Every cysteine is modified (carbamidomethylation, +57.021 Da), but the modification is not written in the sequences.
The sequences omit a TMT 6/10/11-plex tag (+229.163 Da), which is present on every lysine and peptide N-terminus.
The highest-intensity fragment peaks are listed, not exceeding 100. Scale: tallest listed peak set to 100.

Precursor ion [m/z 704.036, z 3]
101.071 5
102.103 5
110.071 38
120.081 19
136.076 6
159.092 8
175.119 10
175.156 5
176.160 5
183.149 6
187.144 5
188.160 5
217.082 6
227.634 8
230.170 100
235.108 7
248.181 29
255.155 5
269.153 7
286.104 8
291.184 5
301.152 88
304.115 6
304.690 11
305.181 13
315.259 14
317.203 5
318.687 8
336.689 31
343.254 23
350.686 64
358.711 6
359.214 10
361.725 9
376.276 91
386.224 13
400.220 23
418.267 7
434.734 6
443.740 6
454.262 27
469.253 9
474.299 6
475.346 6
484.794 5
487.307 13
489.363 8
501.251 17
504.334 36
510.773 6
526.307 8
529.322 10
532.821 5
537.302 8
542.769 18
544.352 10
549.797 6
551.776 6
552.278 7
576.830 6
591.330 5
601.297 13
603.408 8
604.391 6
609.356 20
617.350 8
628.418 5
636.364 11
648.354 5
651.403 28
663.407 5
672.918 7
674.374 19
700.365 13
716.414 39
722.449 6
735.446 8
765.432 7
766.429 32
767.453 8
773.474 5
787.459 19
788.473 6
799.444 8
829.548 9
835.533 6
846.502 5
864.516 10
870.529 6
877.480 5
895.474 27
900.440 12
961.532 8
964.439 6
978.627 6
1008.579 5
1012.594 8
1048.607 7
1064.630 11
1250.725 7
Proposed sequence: SHM[Oxidation]VVSDTLEDFQK
Confidence in the match: 0.99
Matched intensity: 53% | Cleavages seen: 13 of 13 | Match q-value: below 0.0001 | Observed mass: 2109.086 Da | Order not shown by the fragments: none
Annotation: 230.170 = cleaved tag | 376.276 = y1 | 301.152 = b3 2+ | 350.686 = b4 2+ | 110.071 = Imm-H | 504.334 = y2 | 766.429 = y4 | 651.403 = y3 | 895.474 = y5 | 454.262 = b2 | 400.220 = b5 2+ | 120.081 = Imm-F | 542.769 = b8-H2O 2+ | 501.251 = b7 2+ | 700.365 = b4 | 487.307 = y2-NH3 | 601.297 = b3 | 636.364 = b4-CH4SO | 286.104 = internal SDT-H2O | 537.302 = b3-CH4SO | 227.634 = b2 2+ | 552.278 = b8 2+ 13C | 434.734 = b6-H2O 2+ | 304.115 = internal SDT | 217.082 = internal DT | 443.740 = b6 2+ | 551.776 = b8 2+ | 317.203 = b1 | 101.071 = Imm-Q

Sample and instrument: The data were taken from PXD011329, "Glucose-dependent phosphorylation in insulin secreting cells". The specimen is from Rattus norvegicus. Recorded for this sample: strain: INS-1E; material: cell lysate; medium: Krebs-Ringer bicarbonate HEPES buffer; multiplexed conditions: high glucose 16.7 mM and low glucose 2.5 mM at 5, 30 and 60 min. Digestion of the proteins employed trypsin. MS used: LTQ Orbitrap Elite.